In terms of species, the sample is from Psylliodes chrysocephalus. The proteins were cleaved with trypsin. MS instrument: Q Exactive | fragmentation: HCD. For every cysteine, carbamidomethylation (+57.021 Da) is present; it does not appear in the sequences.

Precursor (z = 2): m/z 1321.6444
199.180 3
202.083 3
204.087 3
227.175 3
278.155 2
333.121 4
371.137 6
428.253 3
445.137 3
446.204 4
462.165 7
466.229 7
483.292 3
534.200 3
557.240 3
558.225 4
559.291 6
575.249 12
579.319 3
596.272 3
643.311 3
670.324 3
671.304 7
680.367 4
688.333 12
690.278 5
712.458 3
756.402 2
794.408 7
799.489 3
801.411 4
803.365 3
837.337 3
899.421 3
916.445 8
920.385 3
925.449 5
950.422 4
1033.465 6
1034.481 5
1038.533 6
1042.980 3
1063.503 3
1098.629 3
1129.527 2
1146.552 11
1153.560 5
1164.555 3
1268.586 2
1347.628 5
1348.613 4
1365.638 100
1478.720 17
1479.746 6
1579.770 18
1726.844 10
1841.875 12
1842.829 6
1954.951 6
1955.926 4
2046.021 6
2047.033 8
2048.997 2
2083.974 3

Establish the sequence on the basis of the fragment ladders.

The precursor ion at m/z 1321.6444 carries charge 2+, so its neutral mass is 2641.274 Da.

y series from the C-terminal end, starting value H2O + H+ (19.018):
y2 278.155: +259.137 = a gap that fits K + M (order open)
y4 466.229: +188.074 = a gap that fits G + M, or S + T (order open)
y5 579.319: +113.090 = L/I
y6 680.367: +101.048 = T
y7 794.408: +114.041 = N
y8 925.449: +131.041 = M
y9 1038.533: +113.084 = L/I
y10 1153.560: +115.027 = D
y11 1268.586: +115.026 = D
y12 1365.638: +97.052 = P
y13 1478.720: +113.082 = L/I
y14 1579.770: +101.050 = T
y15 1726.844: +147.074 = F
y16 1841.875: +115.031 = D
y17 1954.951: +113.076 = L/I
y18 2083.974: +129.023 = E
How far from the last y ion to MH+? 558.31 = a stretch of undetermined residues

With a proton (1.007) as the starting point, the b ladder from the N-terminus reads:
b2 227.175: +226.168 = a mass that would fit L/I + L/I
b4 428.253: +201.078 = a gap that fits N + S (order open)
b5 559.291: +131.038 = M
b6 688.333: +129.042 = E
b7 801.411: +113.078 = L/I
b8 916.445: +115.034 = D
b9 1063.503: +147.058 = F
b10 1164.555: +101.052 = T

Combined: <226.168><201.078>MELDFTLPDDLMNTL<188.074><259.137>. These steps give only the mass of each gap. L is written for L/I.

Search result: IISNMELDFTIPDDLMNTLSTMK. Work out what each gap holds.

Gap 226.168 -> II (226.168)
Gap 201.078 -> SN (201.075)
Gap 188.074 -> ST (188.080)
Gap 259.137 -> MK (259.135)
The whole peptide comes to 2641.269 Da, against 2641.274 measured.

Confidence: confident
Fragment annotation:
a2: 199.180
int(SN): 202.083
b2: 227.175
y2: 278.155
int(SNM): 333.121
b4: 428.253
int(ISNM): 446.204
int(SNME): 462.165
y4: 466.229
b5: 559.291
y5: 579.319
b6-H2O: 670.324
b6-NH3: 671.304
y6: 680.367
b6: 688.333
y7: 794.408
b7: 801.411
b8-NH3: 899.421
b8: 916.445
y8: 925.449
y9: 1038.533
b9: 1063.503
b10-H2O: 1146.552
y10: 1153.560
b10: 1164.555
y11: 1268.586
y12-H2O: 1347.628
y12-NH3: 1348.613
y12: 1365.638
y13: 1478.720
y14: 1579.770
y15: 1726.844
y16: 1841.875
y17: 1954.951
y18: 2083.974